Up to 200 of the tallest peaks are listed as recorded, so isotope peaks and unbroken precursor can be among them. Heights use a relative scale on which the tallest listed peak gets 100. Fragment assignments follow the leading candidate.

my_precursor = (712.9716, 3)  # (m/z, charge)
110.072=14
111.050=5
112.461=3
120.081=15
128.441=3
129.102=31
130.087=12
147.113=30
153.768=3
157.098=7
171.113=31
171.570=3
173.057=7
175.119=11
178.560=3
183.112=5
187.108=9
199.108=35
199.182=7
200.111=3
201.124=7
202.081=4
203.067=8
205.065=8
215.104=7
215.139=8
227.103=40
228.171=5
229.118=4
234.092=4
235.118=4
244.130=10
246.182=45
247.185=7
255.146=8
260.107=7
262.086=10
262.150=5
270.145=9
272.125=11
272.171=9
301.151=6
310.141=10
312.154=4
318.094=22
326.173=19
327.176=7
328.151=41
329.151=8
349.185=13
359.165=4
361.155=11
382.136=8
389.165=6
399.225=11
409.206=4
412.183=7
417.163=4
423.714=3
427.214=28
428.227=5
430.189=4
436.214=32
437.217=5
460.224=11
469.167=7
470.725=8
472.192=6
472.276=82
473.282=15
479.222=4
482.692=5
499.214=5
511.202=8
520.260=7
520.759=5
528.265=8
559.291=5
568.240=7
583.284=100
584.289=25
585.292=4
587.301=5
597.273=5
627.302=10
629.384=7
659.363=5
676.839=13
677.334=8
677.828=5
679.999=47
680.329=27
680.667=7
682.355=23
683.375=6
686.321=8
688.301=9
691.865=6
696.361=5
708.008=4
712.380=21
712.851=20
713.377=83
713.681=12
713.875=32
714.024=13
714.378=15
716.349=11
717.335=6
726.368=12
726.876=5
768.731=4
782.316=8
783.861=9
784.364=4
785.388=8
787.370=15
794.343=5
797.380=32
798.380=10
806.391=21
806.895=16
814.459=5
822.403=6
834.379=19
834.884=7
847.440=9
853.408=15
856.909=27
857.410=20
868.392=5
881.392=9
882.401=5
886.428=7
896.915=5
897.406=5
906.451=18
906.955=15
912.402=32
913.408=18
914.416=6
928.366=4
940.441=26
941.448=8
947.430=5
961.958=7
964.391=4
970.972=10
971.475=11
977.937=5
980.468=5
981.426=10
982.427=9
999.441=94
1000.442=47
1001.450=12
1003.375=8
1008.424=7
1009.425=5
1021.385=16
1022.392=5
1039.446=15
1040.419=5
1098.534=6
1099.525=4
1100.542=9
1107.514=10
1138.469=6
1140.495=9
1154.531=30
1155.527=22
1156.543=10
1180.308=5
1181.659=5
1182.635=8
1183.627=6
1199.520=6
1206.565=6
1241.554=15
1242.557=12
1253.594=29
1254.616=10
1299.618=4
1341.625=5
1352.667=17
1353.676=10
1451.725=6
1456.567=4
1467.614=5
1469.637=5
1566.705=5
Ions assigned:
- y1 +R, 175.119
- y2 +S, 262.150
- y3 +S, 349.185
- y4 +S, 436.214
- y5 +F, 583.284
- y6 +V, 682.355
- y7 +D, 797.380
- y8 +D, 912.402
- y9 +S, 999.441
- b2 +N(deam)G, 173.057
- b3 +V, 272.125
- b5 +GT, 430.189
- b13, 1138.469
- y9-H2O, 981.426
- b5-H2O, 412.183
- b6-H2O, 499.214
- b12-H2O, 1021.385
- a3, 244.130
- int. GSG, 202.081
- int. GSGV, 301.151
- int. SDD, 318.094
- int. VSDD, 417.163
- imm F, 120.081
- y4 iso1, 437.217
- y5 iso1, 584.289
- y5 iso2, 585.292
- y7 iso1, 798.380
- y8 iso1, 913.408
- y8 iso2, 914.416
- y9-H2O iso1, 982.427
- y9 iso1, 1000.442
- y9 iso2, 1001.450
- b12-H2O iso1, 1022.392
Shortlist:
* N(deam)GVGTSSSM(ox)GSGVSDDVFSSSR | 0.90
PTMs: deamidation on N1 and oxidation on M9
Chemical formula: C83H133N25O39S
Theoretical neutral mass: 2135.8913 Da
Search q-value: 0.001
Taxon: Homo sapiens
Neutral mass: 2135.893 Da
Order not fixed by the main ion series: N1-G2, G4-T5, S6-V13

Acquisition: Origin (species): Homo sapiens. 4-mm lesional hand skin biopsies (or serum); trypsin digestion; label-free shotgun LC-MS/MS on an Orbitrap Exploris 480. The sample: material: skin. The proteins had been digested by trypsin. Mass spectrometer Orbitrap Exploris 480, fragmentation HCD.